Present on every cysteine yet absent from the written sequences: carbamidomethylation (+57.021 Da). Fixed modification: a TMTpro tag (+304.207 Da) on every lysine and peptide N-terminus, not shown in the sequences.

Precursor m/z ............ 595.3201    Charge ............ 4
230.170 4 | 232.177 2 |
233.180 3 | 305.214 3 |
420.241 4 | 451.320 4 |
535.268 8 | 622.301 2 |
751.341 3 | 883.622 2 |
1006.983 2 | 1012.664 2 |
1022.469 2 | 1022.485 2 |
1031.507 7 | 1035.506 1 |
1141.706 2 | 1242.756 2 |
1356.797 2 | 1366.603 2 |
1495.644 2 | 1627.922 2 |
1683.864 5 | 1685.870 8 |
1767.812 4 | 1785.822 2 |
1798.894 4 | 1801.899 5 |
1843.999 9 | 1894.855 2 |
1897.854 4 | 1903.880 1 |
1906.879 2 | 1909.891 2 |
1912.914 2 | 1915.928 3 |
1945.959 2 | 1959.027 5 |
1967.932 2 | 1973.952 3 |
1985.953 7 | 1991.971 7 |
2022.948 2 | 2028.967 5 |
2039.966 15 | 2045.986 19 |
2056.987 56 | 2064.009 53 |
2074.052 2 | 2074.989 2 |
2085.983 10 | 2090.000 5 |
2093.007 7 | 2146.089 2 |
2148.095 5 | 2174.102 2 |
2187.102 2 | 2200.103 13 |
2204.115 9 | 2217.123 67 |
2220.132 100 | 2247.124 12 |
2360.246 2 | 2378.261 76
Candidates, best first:
- DDSERDNTEEKK 0.90
Mods: only the fixed ones | Precursor error: -1.3 ppm | Matched intensity: 22% | Cleavages seen: 10 of 11 | Protein's organism: Rattus norvegicus
Interpreted peaks:
305.21 tag ion
420.24 b1
451.32 y1
535.27 b2
622.30 b3
751.34 b4
883.62 y2
1012.66 y3
1022.47 b6
1141.71 y4
1242.76 y5
1356.80 y6
1366.60 b9
1495.64 b10
1627.92 y8
1844.00 y10
1959.03 y11
2378.26 prec

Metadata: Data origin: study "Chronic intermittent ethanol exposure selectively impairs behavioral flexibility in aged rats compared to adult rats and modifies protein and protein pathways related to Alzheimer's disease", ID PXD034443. Species of origin: Rattus norvegicus. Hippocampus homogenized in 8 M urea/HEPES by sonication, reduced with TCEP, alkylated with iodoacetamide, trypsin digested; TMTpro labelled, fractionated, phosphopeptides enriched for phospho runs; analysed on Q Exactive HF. Sample conditions: material: hippocampus; time: aged (70 weeks old at start); tmt mix: ethanol gavage and water gavage rats; fraction: 14. For digestion, trypsin was used. The mass spectrometer was Q Exactive HF.